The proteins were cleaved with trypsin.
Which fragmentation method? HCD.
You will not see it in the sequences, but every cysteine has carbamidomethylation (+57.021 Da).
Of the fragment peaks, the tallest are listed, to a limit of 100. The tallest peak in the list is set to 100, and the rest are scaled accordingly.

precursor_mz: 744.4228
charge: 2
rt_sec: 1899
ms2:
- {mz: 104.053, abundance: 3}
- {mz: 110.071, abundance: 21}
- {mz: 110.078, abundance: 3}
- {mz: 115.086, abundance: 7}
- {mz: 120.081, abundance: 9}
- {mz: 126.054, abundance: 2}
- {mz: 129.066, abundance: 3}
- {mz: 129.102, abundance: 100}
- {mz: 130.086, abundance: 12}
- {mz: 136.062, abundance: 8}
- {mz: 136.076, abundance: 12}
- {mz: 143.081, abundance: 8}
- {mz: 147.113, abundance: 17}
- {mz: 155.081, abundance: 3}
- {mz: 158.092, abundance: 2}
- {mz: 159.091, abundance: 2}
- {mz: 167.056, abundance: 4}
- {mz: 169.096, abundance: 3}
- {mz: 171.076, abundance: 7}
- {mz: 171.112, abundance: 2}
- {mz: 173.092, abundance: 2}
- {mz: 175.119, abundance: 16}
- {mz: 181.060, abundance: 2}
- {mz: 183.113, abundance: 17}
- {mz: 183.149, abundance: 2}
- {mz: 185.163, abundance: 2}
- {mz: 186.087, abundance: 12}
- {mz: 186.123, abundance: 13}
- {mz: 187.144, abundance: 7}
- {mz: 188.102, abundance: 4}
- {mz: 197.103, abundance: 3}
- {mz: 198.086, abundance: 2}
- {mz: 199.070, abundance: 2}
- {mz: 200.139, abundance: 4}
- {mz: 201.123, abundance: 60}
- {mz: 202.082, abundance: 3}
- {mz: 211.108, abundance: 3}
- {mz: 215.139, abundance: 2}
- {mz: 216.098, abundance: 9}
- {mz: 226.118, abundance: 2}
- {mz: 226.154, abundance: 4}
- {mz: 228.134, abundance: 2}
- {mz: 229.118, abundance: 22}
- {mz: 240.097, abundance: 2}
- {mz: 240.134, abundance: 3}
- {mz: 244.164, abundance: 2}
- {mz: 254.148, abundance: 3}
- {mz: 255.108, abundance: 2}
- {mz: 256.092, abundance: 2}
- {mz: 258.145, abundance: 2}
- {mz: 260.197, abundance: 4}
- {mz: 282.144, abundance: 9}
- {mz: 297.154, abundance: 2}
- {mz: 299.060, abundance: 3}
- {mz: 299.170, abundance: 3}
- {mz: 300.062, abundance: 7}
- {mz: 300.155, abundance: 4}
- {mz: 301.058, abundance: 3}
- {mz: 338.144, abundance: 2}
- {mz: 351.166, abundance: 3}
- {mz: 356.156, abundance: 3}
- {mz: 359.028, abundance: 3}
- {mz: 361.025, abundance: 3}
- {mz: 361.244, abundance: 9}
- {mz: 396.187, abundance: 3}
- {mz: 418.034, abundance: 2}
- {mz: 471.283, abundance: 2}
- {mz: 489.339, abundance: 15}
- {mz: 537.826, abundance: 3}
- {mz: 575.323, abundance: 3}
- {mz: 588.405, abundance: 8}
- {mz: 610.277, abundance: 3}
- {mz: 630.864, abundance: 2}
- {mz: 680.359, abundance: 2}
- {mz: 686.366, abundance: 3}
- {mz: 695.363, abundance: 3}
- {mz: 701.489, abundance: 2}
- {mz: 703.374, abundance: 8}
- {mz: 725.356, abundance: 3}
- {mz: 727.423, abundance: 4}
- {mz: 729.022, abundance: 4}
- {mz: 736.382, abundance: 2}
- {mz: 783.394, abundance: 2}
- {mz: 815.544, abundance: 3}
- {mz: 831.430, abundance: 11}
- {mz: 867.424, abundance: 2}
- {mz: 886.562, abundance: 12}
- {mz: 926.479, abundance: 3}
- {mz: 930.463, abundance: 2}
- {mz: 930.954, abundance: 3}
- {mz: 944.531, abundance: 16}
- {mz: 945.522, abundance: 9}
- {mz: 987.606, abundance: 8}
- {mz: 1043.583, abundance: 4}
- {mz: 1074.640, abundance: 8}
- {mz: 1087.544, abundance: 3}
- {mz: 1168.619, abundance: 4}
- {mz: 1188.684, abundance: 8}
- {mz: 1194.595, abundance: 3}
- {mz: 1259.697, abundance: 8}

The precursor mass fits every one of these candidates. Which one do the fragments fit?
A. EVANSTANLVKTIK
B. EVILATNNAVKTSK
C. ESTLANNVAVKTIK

It is A, EVANSTANLVKTIK. Matched b and y ions by option: 14 for A, 3 for B and 5 for C.

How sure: very high
What each peak is:
y1-H2O	129.10
y1-NH3	130.09
y1	147.11
a2	201.12
b2-H2O	211.11
b2	229.12
y2	260.20
b3-H2O	282.14
internal-ANL	299.17
b3	300.16
y3	361.24
b4-H2O	396.19
y4	489.34
y10²⁺	537.83
y5	588.41
y6	701.49
y7	815.54
y8	886.56
y9	987.61
y10	1074.64
y11	1188.68